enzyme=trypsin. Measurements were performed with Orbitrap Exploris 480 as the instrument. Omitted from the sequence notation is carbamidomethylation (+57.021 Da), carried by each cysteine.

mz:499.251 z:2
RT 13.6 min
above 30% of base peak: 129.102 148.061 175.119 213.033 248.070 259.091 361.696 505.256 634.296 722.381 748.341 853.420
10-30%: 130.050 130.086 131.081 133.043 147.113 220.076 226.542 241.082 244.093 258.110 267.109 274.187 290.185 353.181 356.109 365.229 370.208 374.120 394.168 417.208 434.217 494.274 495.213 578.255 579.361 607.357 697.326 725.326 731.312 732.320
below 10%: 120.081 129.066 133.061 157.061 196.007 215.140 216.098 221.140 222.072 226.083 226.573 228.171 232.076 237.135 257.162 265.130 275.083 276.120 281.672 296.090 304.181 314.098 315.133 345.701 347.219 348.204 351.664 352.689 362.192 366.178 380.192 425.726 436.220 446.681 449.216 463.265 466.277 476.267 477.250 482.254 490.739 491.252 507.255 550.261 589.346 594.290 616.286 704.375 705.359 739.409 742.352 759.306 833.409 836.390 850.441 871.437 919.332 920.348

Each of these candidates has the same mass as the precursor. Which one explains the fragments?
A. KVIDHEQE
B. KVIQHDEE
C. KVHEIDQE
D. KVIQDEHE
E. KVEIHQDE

C
Series b and y, matched ions: 7 for A, 4 for B, 11 for C, 4 for D and 6 for E.

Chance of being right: 99%
Ion assignments: 148.061 (y1), 361.696 (b6^2), 722.381 (b6), 259.091 (y2-NH3), 130.050 (y1-H2O), 258.110 (y2-H2O), 607.357 (b5), 494.274 (b4), 365.229 (b3), 374.120 (y3-NH3), 417.208 (b7-NH3^2), 353.181 (b6-NH3^2), 579.361 (a5), 477.250 (b4-NH3), 347.219 (b3-H2O), 850.441 (b7), 366.178 (internal-VHE), 380.192 (internal-HEI), 276.120 (y2), 833.409 (b7-NH3), 352.689 (b6-H2O^2), 425.726 (b7^2), 705.359 (b6-NH3), 348.204 (b3-NH3), 490.739 (prec-NH3^2), 304.181 (b5^2), 466.277 (a4), 228.171 (b2), 704.375 (b6-H2O), 476.267 (b4-H2O), 589.346 (b5-H2O)